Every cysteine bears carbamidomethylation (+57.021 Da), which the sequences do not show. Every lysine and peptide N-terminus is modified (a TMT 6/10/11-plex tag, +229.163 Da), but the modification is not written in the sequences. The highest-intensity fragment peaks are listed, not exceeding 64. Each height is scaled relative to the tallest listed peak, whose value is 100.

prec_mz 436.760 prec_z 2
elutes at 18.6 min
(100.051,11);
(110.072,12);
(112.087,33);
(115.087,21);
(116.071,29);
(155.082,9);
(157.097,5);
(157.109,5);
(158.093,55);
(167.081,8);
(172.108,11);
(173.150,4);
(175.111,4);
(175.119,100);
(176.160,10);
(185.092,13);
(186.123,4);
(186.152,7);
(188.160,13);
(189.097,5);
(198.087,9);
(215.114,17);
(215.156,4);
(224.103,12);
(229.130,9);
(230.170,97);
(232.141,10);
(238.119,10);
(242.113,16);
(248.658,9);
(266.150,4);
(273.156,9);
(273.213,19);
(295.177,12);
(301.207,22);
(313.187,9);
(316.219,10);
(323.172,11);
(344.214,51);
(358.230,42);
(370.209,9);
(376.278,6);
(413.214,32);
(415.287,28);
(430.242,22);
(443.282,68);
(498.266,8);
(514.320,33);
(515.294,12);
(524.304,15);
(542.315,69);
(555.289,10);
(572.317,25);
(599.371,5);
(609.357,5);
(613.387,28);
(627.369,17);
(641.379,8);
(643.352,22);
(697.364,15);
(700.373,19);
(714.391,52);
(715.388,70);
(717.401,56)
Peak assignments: {"112.09": "Imm-R-NH3", "157.11": "y1-H2O+", "158.09": "y1-NH3+", "175.12": "y1+", "215.11": "y2-NH3+", "224.10": "int(GPS-H2O)", "230.17": "tag ion", "232.14": "y2+", "242.11": "int(GPS)", "273.21": "a1+", "301.21": "b1+", "358.23": "b2+", "498.27": "y5-NH3+", "514.32": "a4+", "515.29": "y5+", "524.30": "b4-H2O+", "542.32": "b4+", "555.29": "y6-NH3+", "572.32": "y6+", "613.39": "a5+", "641.38": "b5+"}
Candidate sequences:
  AGPSVGR (confidence 90%)
PTMs: only the fixed ones
Elemental formula: C34[13C]4H66N11[15N]O11
Calculated monoisotopic mass: 871.5079 Da
Intensity explained: 46%
Bonds covered: 5 of 6
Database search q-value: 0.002
Protein's organism: Mus musculus
Measured neutral mass: 871.505 Da
Order taken from the database: P3-S4

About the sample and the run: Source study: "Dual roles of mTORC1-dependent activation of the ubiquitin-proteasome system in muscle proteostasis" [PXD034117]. Material from Mus musculus was analysed. Recorded for this sample: material: skeletal muscle. Protein cleavage by trypsin. Data were collected on Q Exactive HF.